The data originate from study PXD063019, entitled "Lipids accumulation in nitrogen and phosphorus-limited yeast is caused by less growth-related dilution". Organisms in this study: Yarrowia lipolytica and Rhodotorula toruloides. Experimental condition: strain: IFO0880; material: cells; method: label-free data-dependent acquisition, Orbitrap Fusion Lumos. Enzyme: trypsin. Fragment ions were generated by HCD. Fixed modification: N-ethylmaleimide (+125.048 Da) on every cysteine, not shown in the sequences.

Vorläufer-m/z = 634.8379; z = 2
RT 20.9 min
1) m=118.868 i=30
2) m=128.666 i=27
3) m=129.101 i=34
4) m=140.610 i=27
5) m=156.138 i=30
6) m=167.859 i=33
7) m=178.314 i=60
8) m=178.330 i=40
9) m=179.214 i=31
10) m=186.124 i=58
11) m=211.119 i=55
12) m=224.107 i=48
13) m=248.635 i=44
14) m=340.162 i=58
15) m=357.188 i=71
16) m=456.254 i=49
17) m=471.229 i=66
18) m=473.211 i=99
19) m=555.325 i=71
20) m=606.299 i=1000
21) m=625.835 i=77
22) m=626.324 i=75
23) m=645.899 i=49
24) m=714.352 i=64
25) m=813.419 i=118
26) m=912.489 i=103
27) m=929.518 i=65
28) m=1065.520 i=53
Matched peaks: 357.188 [y3]; 456.254 [y4]; 555.325 [y5]; 473.211 [b4]; 714.352 [b6]; 813.419 [b7]; 912.489 [b8]; 129.101 [y1-H2O]; 186.124 [y2-H2O]; 340.162 [y3-NH3]; 625.835 [parent-H2O²⁺]; 626.324 [parent-NH3²⁺]
Peptide call: RSNDQLVVH(ox)GK (prob. 0.40)